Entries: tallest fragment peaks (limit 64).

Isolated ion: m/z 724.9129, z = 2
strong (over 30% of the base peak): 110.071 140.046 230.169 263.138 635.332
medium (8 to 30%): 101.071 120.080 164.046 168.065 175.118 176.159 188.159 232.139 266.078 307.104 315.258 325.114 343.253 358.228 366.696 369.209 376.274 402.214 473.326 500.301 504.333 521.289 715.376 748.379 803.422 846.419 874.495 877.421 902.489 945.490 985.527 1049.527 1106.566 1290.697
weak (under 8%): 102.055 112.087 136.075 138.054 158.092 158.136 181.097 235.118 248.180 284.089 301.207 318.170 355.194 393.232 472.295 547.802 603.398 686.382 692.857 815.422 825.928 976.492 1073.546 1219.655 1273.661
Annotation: 376.274 = y1 +K[TMT6plex], 504.333 = y2 +Q, 603.398 = y3 +V, 1106.566 = y7, 343.253 = b1 +[TMT6plex]-I, 472.295 = b2 +E, 715.376 = b4 +EN, 846.419 = b5 +M, 945.490 = b6 +V, 1073.546 = b7 +Q, 315.258 = a1, 101.071 = Q immonium, 102.055 = E immonium, 230.169 = whole tag
What it could be:
* [TMT6plex]-IEENMVQK[TMT6plex] 0.90
Precursor mass error: +0.1 ppm; Explained intensity: 26%; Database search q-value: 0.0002; Protein: Uncharacterized protein (NEMVEDRAFT_v1g53826, A7S3Y1); Position in protein: 88-95; Protein's organism: Nematostella vectensis; Neutral mass: 1447.811 Da

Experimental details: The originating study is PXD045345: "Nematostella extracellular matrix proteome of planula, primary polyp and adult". Organism of origin: Nematostella vectensis. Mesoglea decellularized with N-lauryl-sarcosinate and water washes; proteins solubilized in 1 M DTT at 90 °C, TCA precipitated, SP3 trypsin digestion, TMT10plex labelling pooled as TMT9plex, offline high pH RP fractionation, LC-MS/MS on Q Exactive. The enzyme used for digestion was trypsin. The instrument was Q Exactive.